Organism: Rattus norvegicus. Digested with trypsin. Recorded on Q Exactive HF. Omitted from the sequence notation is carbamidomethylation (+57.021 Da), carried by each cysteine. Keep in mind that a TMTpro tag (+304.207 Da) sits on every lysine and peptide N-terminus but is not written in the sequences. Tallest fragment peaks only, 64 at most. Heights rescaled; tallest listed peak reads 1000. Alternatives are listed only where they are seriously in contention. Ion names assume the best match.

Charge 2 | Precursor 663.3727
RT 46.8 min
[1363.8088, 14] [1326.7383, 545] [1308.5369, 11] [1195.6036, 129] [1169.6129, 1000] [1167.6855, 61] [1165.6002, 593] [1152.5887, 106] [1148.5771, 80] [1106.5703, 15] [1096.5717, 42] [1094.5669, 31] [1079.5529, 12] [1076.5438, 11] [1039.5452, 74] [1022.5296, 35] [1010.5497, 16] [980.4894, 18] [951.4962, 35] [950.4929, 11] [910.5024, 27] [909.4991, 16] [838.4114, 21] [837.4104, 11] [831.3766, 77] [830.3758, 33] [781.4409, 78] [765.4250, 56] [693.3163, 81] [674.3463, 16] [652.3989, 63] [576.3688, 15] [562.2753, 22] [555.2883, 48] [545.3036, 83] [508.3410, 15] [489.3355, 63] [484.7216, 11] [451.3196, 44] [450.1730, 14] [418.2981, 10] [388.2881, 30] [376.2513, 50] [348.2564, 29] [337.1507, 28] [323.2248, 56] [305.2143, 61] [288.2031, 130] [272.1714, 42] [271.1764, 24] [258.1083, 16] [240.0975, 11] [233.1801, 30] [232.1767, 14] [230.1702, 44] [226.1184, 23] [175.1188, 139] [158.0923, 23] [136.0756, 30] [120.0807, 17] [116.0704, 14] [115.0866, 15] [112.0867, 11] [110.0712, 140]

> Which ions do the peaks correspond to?
175.1188: y1, 288.2031: y2, 545.3036: y4, 674.3463: y5, 837.4104: y6, 950.4929: y7, 376.2513: b1, 489.3355: b2, 652.3989: b3, 781.4409: b4, 909.4991: b5, 158.0923: y1-NH3, 271.1764: y2-NH3, 348.2564: a1, 112.0867: Imm-R-NH3, 136.0756: Imm-Y, 305.2143: tag ion

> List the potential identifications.
  ALYEQEIR, 0.99

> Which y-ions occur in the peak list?
y1, y2, y4, y5, y6 and y7.